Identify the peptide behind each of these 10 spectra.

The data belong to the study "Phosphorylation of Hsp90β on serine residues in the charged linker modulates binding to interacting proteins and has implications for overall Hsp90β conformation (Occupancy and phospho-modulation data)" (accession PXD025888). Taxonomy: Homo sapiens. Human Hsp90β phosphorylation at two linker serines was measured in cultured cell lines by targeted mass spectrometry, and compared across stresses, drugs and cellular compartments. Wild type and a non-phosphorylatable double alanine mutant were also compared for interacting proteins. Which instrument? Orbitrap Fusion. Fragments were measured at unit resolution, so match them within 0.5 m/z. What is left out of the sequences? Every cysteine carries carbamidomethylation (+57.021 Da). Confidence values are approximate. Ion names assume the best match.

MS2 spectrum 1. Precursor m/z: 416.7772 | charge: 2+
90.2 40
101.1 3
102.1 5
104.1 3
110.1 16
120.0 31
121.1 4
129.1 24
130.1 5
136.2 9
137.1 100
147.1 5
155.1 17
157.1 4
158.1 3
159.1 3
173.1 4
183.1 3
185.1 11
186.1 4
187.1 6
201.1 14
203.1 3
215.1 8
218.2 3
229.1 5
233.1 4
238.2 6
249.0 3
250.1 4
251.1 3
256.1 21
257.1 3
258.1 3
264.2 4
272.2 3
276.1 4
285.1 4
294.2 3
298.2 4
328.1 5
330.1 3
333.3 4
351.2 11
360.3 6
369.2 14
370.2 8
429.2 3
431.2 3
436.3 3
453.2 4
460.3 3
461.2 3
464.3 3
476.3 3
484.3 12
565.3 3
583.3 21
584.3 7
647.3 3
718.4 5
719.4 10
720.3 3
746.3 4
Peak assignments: 155.1 is y1 +K[Label:13C(6)15N(2)], 256.1 is y2 +T, 369.2 is y3 +L, 484.3 is y4 +D, 583.3 is y5 +V, 719.4 is y6 +K[Label:13C(6)15N(2)], 250.1 is b2 +LK[Label:13C(6)15N(2)], 464.3 is b4 +VD, 137.1 is y1-H2O, 565.3 is y5-H2O, 233.1 is b2-NH3, 436.3 is a4, 351.2 is y3-H2O or y6-H2O 2+, 584.3 is y5 iso1, 720.3 is y6 iso1
Sequences that fit:
#1 LK[Label:13C(6)15N(2)]VDLTK[Label:13C(6)15N(2)] (near certain, 99%)
Modifications: a heavy SILAC label on K2 and a heavy SILAC label on K7
Precursor error: -0.2 ppm
Matched intensity: 43%
Precursor neutral mass: 831.540 Da

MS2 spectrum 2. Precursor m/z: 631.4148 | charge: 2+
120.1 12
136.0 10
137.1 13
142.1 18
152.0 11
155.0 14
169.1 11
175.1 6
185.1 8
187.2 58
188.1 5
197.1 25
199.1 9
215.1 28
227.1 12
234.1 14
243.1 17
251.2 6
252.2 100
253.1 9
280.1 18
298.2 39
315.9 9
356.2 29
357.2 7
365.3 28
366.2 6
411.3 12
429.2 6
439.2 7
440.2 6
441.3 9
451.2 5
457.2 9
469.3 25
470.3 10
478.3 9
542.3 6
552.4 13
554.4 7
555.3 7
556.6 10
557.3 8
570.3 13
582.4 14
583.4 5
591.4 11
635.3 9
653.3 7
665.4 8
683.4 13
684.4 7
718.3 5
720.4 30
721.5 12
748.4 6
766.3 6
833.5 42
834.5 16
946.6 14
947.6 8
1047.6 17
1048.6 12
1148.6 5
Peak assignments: 155.0 is y1 +K[Label:13C(6)15N(2)], 252.2 is y2 +P, 365.3 is y3 +L, 478.3 is y4 +L, 591.4 is y5 +L, 720.4 is y6 +E, 833.5 is y7 +I, 946.6 is y8 +L, 1047.6 is y9 +T, 1148.6 is y10 +T, 215.1 is b2 +LT, 429.2 is b4 +TL, 542.3 is b5 +I, 137.1 is y1-H2O, 234.1 is y2-H2O, 197.1 is b2-H2O, 298.2 is b3-H2O, 411.3 is b4-H2O, 653.3 is b6-H2O, 766.3 is b7-H2O, 187.2 is a2, 366.2 is y3 iso1, 721.5 is y6 iso1, 834.5 is y7 iso1, 947.6 is y8 iso1, 1048.6 is y9 iso1
Sequences that fit:
#1 LTTLIELLLPK[Label:13C(6)15N(2)] (near certain, 99%)
Modifications: a heavy SILAC label on K11
Precursor error: +0.2 ppm
Matched intensity: 58%
Precursor neutral mass: 1260.815 Da

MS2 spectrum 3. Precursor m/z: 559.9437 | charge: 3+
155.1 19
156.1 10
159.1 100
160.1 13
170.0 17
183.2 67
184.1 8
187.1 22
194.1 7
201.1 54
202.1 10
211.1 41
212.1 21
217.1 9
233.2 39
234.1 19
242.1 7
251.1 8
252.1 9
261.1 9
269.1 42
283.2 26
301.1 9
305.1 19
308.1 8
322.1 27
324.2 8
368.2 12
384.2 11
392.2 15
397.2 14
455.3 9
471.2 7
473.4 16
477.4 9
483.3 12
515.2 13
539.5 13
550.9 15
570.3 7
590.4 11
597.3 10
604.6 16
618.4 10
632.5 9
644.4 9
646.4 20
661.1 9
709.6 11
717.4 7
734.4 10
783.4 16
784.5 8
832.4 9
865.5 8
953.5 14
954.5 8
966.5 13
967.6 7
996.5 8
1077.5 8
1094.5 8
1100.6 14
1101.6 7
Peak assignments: 155.1 is y1 +K[Label:13C(6)15N(2)], 269.1 is y2 +N, 384.2 is y3 +D, 483.3 is y4 +V, 242.1 is y4 2+, 646.4 is y5 +Y, 783.4 is y6 +H, 953.5 is y8 +GL, 477.4 is y8 2+, 1100.6 is y9 +F, 550.9 is y9 2+, 632.5 is y10 2+ +Y, 211.1 is b2-H2O, 397.2 is b3-H2O, 201.1 is a2, 159.1 is imm(W), 784.5 is y6 iso1, 954.5 is y8 iso1, 1101.6 is y9 iso1
Sequences that fit:
#1 EVWYFGLHYVDNK[Label:13C(6)15N(2)] (near certain, 99%)
Modifications: a heavy SILAC label on K13
Precursor error: +0.9 ppm
Matched intensity: 41%
Precursor neutral mass: 1676.809 Da

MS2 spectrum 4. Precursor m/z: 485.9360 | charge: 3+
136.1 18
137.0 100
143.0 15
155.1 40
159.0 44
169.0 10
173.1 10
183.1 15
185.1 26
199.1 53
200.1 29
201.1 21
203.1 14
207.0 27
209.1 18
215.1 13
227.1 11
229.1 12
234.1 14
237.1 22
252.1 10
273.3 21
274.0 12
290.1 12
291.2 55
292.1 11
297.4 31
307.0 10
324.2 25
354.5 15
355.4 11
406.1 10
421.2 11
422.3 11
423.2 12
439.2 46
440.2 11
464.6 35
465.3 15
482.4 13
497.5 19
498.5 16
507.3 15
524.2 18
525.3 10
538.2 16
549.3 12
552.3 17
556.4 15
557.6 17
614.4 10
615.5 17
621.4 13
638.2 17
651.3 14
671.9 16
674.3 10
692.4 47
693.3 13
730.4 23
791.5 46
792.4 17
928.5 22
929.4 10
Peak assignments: 155.1 is y1 +K[Label:13C(6)15N(2)], 291.2 is y2 +K[Label:13C(6)15N(2)], 406.1 is y3 +D, 507.3 is y4 +T, 621.4 is y5 +N, 692.4 is y6 +A, 791.5 is y7 +V, 928.5 is y8 +H, 464.6 is y8 2+, 615.5 is y10 2+ +DW, 671.9 is y11 2+ +L, 227.1 is b2 +IL, 651.3 is b11 2+, 137.0 is y1-H2O, 209.1 is b2-H2O, 324.2 is b3-H2O, 199.1 is a2, 159.0 is imm(W), 693.3 is y6 iso1, 792.4 is y7 iso1, 929.4 is y8 iso1
Sequences that fit:
#1 ILDWHVANTDK[Label:13C(6)15N(2)]K[Label:13C(6)15N(2)] (near certain, 99%)
Modifications: a heavy SILAC label on K11 and a heavy SILAC label on K12
Precursor error: +0.6 ppm
Matched intensity: 47%
Precursor neutral mass: 1454.786 Da

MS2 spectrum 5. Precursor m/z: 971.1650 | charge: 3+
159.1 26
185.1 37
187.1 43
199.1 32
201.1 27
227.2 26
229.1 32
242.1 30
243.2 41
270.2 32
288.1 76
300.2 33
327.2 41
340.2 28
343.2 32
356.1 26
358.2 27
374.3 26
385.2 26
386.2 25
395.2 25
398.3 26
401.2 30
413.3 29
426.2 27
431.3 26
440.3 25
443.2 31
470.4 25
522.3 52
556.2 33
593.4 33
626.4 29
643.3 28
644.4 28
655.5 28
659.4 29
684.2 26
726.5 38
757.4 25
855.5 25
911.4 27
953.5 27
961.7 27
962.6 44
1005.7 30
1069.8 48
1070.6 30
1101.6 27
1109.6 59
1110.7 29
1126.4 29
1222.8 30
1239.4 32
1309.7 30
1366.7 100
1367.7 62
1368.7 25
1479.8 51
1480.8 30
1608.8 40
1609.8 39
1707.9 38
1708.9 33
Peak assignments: 385.2 is y3 +MVK[Label:13C(6)15N(2)], 522.3 is y4 +H, 593.4 is y5 +A, 962.6 is y8 +QQL, 1109.6 is y9 +F, 1222.8 is y10 +I, 1309.7 is y11 +S, 655.5 is y11 2+, 1366.7 is y12 +G, 1479.8 is y13 +L, 1608.8 is y14 +E, 1707.9 is y15 +V, 911.4 is y16 2+ +I, 961.7 is y17 2+ +T, 1069.8 is y19 2+ +ES, 1126.4 is y20 2+ +I, 187.1 is b2 +AD, 288.1 is b3 +T, 401.2 is b4-H2O, 757.4 is b7-NH3, 159.1 is a2, 1110.7 is y9 iso1, 1367.7 is y12 iso1, 1480.8 is y13 iso1, 1609.8 is y14 iso1, 1708.9 is y15 iso1
Sequences that fit:
#1 ADTMQNIESTIVELGSIFQQLAHMVK[Label:13C(6)15N(2)] (near certain, 99%)
Modifications: a heavy SILAC label on K26
Precursor error: +0.7 ppm
Matched intensity: 49%
Precursor neutral mass: 2910.473 Da

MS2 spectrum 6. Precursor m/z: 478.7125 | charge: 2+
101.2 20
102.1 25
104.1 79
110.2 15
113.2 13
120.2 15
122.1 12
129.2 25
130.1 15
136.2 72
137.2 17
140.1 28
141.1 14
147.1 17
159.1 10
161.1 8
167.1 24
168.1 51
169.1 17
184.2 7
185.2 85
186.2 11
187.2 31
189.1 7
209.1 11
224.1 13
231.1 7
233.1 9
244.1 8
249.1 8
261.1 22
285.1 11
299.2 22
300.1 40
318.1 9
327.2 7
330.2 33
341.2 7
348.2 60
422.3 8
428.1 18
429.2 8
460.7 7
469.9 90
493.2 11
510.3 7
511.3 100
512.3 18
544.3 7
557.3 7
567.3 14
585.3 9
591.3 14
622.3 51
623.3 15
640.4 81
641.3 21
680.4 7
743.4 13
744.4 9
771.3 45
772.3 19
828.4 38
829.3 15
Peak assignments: 185.2 is y1 +R[Label:13C(6)15N(4)], 348.2 is y2 +Y, 511.3 is y3 +Y, 640.4 is y4 +E, 771.3 is y5 +M, 828.4 is y6 +G, 167.1 is y1-H2O, 330.2 is y2-H2O, 493.2 is y3-H2O, 168.1 is b2-H2O, 299.2 is b3-H2O, 300.1 is b3-NH3, 428.1 is b4-H2O, 591.3 is b5-H2O, 469.9 is precursor-H2O 2+, 104.1 is imm(M), 136.2 is imm(Y), 512.3 is y3 iso1, 641.3 is y4 iso1, 829.3 is y6 iso1
Sequences that fit:
#1 QGMEYYR[Label:13C(6)15N(4)] (near certain, 99%)
Modifications: a heavy SILAC label on R7
Precursor error: +0.8 ppm
Matched intensity: 60%
Precursor neutral mass: 955.410 Da

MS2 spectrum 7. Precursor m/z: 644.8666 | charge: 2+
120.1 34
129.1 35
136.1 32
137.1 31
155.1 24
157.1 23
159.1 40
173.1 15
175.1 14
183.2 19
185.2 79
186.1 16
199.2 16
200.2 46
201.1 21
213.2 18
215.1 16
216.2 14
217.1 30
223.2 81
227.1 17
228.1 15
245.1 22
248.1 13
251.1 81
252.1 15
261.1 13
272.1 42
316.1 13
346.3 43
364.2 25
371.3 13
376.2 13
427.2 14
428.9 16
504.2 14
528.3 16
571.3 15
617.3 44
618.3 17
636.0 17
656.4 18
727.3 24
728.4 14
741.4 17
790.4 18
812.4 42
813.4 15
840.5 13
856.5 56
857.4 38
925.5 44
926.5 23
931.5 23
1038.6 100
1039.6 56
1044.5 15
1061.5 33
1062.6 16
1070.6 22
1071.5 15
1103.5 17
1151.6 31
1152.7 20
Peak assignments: 185.2 is y1 +R[Label:13C(6)15N(4)], 371.3 is y3 +AD, 741.4 is y6 +QEL, 812.4 is y7 +A, 925.5 is y8 +I, 1038.6 is y9 +L, 1151.6 is y10 +L, 251.1 is b2 +HL, 364.2 is b3 +L, 346.3 is b3-H2O, 223.2 is a2, 636.0 is precursor-H2O 2+, 813.4 is y7 iso1, 926.5 is y8 iso1, 1039.6 is y9 iso1, 1152.7 is y10 iso1
Sequences that fit:
#1 HLLIAQELADR[Label:13C(6)15N(4)] (near certain, 99%)
Modifications: a heavy SILAC label on R11
Precursor error: +0.9 ppm
Matched intensity: 39%
Precursor neutral mass: 1287.719 Da

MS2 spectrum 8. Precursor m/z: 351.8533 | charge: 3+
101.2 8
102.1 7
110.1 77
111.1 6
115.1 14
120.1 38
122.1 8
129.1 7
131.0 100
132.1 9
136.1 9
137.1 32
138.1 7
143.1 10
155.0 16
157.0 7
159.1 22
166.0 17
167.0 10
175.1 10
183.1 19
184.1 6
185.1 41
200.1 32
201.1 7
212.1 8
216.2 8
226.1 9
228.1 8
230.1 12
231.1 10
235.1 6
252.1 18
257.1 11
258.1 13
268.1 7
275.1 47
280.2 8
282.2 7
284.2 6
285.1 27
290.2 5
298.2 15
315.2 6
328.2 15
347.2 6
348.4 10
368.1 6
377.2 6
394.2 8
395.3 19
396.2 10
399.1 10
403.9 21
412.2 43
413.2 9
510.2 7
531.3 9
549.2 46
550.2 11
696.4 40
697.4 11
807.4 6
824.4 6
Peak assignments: 185.1 is y1 +R[Label:13C(6)15N(4)], 298.2 is y2 +L, 412.2 is y3 +N, 549.2 is y4 +H, 275.1 is y4 2+, 696.4 is y5 +F, 824.4 is y6 +Q, 159.1 is b2 +SA, 230.1 is b3 +A, 280.2 is y2-H2O, 394.2 is y3-H2O, 395.3 is y3-NH3, 807.4 is y6-NH3, 212.1 is b3-H2O, 131.0 is a2, 110.1 is imm(H), 120.1 is imm(F), 413.2 is y3 iso1, 550.2 is y4 iso1, 697.4 is y5 iso1
Sequences that fit:
#1 SAAQFHNLR[Label:13C(6)15N(4)] (near certain, 99%)
Modifications: a heavy SILAC label on R9
Precursor error: -1.0 ppm
Matched intensity: 54%
Precursor neutral mass: 1052.538 Da

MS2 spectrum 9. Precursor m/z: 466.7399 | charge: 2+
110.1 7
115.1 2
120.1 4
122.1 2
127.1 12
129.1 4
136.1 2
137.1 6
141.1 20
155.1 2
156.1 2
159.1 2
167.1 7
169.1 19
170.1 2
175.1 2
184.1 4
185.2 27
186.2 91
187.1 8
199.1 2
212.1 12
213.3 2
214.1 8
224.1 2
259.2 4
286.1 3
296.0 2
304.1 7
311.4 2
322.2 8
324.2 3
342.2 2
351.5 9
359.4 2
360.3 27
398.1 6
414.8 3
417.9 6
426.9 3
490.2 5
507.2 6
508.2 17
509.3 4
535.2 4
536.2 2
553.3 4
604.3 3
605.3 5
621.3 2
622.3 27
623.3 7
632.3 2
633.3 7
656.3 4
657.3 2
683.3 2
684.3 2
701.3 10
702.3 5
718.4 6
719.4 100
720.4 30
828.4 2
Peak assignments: 185.2 is y1 +R[Label:13C(6)15N(4)], 322.2 is y2 +H, 508.2 is y3 +W, 622.3 is y4 +N, 719.4 is y5 +P, 360.3 is y5 2+, 214.1 is b2 +NV, 167.1 is y1-H2O, 304.1 is y2-H2O, 490.2 is y3-H2O, 604.3 is y4-H2O, 605.3 is y4-NH3, 701.3 is y5-H2O, 186.2 is a2, 110.1 is imm(H), 159.1 is imm(W), 509.3 is y3 iso1, 623.3 is y4 iso1, 720.4 is y5 iso1
Sequences that fit:
#1 NVPNWHR[Label:13C(6)15N(4)] (near certain, 99%)
Modifications: a heavy SILAC label on R7
Precursor error: +0.0 ppm
Matched intensity: 66%
Precursor neutral mass: 931.465 Da

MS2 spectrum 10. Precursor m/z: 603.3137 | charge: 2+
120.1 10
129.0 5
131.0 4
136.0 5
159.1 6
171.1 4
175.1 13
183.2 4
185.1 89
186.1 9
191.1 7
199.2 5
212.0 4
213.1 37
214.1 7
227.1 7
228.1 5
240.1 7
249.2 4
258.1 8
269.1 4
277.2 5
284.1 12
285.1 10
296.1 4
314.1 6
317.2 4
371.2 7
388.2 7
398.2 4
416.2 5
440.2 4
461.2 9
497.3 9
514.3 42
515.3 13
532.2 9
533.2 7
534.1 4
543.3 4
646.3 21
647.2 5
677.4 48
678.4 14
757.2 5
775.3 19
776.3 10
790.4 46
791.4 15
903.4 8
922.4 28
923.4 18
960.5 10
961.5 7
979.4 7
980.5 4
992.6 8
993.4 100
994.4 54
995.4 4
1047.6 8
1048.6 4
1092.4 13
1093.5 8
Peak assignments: 314.1 is y2 +ER[Label:13C(6)15N(4)], 461.2 is y3 +F, 532.2 is y4 +A, 646.3 is y5 +N, 775.3 is y6 +E, 388.2 is y6 2+, 922.4 is y7 +F, 993.4 is y8 +A, 497.3 is y8 2+, 1092.4 is y9 +V, 213.1 is b2 +IV, 284.1 is b3 +A, 296.1 is y2-H2O, 514.3 is y4-H2O, 757.2 is y6-H2O, 185.1 is a2 or y1, 120.1 is imm(F), 515.3 is y4-H2O iso1, 647.2 is y5 iso1, 776.3 is y6 iso1, 923.4 is y7 iso1, 994.4 is y8 iso1, 1093.5 is y9 iso1
Sequences that fit:
#1 IVAFENAFER[Label:13C(6)15N(4)] (near certain, 99%)
Modifications: a heavy SILAC label on R10
Precursor error: +1.0 ppm
Matched intensity: 60%
Precursor neutral mass: 1204.613 Da